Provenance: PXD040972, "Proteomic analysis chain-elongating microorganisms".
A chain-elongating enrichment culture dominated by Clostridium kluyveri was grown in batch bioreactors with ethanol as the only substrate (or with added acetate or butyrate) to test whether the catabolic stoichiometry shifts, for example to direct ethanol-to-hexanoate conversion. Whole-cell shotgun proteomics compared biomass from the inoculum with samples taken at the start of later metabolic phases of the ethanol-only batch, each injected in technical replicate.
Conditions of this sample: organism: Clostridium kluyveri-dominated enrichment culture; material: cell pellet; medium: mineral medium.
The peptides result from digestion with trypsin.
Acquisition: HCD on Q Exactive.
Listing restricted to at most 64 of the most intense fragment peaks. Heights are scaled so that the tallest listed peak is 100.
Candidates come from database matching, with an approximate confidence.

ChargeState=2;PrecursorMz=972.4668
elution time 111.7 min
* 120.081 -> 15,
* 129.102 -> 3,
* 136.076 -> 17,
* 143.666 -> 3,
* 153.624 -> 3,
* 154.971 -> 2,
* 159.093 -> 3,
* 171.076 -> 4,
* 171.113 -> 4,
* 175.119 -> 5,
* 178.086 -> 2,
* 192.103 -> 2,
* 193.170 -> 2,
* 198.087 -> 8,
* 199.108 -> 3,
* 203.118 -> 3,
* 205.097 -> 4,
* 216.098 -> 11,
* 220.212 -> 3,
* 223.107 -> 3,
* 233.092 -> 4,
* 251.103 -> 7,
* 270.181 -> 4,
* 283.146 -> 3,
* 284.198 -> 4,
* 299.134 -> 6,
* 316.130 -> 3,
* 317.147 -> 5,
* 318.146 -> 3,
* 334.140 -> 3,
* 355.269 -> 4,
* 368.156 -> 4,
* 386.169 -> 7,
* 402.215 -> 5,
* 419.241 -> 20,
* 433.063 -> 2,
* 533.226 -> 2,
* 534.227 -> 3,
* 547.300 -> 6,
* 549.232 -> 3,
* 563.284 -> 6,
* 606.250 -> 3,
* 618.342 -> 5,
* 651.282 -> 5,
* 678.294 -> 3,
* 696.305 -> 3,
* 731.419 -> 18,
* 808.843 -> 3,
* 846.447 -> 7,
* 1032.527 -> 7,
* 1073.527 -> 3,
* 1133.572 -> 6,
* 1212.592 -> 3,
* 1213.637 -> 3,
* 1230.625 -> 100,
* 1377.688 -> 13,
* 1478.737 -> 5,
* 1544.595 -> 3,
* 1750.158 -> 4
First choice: YSTNTFPTWDLAQPFR
Chance of being right: 99%
Modifications: none
Elemental formula: C91H126N22O26
Error: -1.2 ppm
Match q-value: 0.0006
Residues whose order the peaks leave open: Y1-S2, T3-N4, P14-F15
Ions assigned: {"y1": 175.119, "y3": 419.241, "y4": 547.300, "y5": 618.342, "y6": 731.419, "y7": 846.447, "y8": 1032.527, "y9": 1133.572, "y10": 1230.625, "y11": 1377.688, "y12": 1478.737, "b2": 251.103, "y3-NH3": 402.215, "b2-H2O": 233.092, "b3-H2O": 334.140, "b5-H2O": 549.232, "b6-H2O": 696.305, "a2": 223.107, "PT-CO internal": 171.113, "TN-H2O internal": 198.087, "PT internal": 199.108, "TN internal": 216.098, "TNT-H2O internal": 299.134, "TNT internal": 317.147, "immonium F": 120.081, "immonium Y": 136.076, "immonium W": 159.093}